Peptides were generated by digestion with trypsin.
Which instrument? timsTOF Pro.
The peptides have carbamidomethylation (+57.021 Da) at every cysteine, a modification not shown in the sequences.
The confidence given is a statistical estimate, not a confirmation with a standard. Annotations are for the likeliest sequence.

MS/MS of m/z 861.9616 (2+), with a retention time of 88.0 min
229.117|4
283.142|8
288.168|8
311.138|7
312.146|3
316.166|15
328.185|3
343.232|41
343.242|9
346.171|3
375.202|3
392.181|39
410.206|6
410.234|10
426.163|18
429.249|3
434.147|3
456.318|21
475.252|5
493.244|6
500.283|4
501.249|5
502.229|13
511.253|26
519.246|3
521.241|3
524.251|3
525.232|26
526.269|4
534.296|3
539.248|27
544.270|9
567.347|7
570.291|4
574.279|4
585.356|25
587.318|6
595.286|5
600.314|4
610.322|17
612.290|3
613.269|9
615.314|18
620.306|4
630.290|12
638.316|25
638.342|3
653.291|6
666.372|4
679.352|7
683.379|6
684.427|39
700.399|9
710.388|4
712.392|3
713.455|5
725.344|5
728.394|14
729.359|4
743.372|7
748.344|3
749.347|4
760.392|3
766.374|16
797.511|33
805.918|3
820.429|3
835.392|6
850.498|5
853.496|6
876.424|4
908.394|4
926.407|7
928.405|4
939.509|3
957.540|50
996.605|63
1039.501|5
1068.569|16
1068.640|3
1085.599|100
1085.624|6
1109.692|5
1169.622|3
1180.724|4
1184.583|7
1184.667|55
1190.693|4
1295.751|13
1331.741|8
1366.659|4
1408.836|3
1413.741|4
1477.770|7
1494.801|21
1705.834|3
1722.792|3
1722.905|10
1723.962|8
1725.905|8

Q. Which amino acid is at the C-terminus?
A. It is lysine (K).

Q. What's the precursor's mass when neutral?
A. Taking the proton mass 1.00728 off the m/z and then multiplying by 2 gives 1721.909 Da.

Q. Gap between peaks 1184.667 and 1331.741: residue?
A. For a gap of 147.074, the match is phenylalanine (F), with residue mass 147.068.

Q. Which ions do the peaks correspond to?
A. 229.117 is b2; 283.142 is int YF-CO; 311.138 is int YF; 343.232 is y3; 375.202 is int FVQ; 392.181 is b3; 410.206 is int YFV; 426.163 is int DYF; 456.318 is y4; 501.249 is int VQCI; 502.229 is int CIVE; 511.253 is a4; 521.241 is b4-H2O; 525.232 is int DYFV; 534.296 is y9-H2O(2+); 539.248 is b4; 567.347 is y5-H2O; 585.356 is y5; 610.322 is a5; 620.306 is b5-H2O; 638.316 is b5; 666.372 is y11(2+); 684.427 is y6; 749.347 is b6-NH3; 766.374 is b6; 797.511 is y7; 908.394 is b7-H2O; 926.407 is b7; 957.540 is y8; 1068.569 is y9-NH3; 1085.599 is y9; 1184.667 is y10; 1331.741 is y11; 1477.770 is y12-NH3; 1494.801 is y12; 1722.905 is precursor

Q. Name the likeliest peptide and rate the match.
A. IDYFVQCIVELPVK (confidence 99%)

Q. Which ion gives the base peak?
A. The peak at m/z 1085.599 is the ion y9, which here means the last 9 residues (QCIVELPVK), charge 1+.